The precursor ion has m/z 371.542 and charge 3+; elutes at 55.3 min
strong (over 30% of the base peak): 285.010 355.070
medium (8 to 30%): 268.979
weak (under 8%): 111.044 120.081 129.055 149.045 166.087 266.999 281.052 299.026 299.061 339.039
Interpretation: KKYQLTNAF (weak, 60%); or anything else (weak, 40%)
Measured neutral mass: 1111.604 Da
Assignments:
| m/z | ion |
|---|---|
| 166.087 | y(1) |
| 120.081 | F immonium |

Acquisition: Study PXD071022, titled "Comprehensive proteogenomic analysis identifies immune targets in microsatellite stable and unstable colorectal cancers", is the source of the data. The biological material was derived from Homo sapiens. No protease digestion was performed before the peptides were measured. The instrument used was Orbitrap Ascend.